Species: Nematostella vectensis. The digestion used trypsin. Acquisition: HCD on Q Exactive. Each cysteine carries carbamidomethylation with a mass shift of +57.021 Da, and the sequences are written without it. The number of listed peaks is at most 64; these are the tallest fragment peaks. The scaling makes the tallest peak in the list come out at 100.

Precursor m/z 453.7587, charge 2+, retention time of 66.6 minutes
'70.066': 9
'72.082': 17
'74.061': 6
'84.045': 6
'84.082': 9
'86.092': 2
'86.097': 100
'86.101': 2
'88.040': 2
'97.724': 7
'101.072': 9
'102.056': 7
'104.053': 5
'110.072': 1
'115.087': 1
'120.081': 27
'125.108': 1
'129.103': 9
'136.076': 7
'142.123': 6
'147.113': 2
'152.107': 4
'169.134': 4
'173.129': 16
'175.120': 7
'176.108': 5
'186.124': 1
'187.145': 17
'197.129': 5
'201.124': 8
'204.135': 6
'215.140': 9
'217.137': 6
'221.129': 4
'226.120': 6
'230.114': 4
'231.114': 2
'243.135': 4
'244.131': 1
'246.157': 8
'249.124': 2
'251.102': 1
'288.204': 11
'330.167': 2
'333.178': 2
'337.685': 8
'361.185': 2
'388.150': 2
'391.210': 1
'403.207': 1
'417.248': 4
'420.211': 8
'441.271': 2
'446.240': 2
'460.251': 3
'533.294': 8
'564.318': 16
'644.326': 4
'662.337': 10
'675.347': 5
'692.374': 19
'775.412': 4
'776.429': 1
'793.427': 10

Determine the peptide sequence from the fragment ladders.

The precursor at m/z 453.7587, charge 2+, has a neutral mass of 905.503 Da.

In the y series, reading runs from the C-terminus and begins at water plus a proton (19.018):
y1 175.120: +156.102 = R
y2 288.204: +113.084 = L/I
y3 417.248: +129.044 = E
y4 564.318: +147.070 = F
y5 692.374: +128.056 = Q
y6 793.427: +101.053 = T
Final y -> MH+: 113.08 = L/I

Peptide match LTQFELR; calc. mass 905.497 Da. The masses do not tell L from I, so that choice is not read from the ladders.

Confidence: 99%
Annotation:
m/z 74.061: imm. T
m/z 84.045: imm. E-H2O
m/z 86.097: imm. L/I
m/z 101.072: imm. Q
m/z 102.056: imm. E
m/z 120.081: imm. F
m/z 175.120: y1
m/z 187.145: a2
m/z 197.129: b2-H2O
m/z 215.140: b2
m/z 230.114: int. TQ
m/z 243.135: int. EL
m/z 288.204: y2
m/z 337.685: y5-H2O 2+
m/z 417.248: y3
m/z 564.318: y4
m/z 675.347: y5-NH3
m/z 692.374: y5
m/z 775.412: y6-H2O
m/z 793.427: y6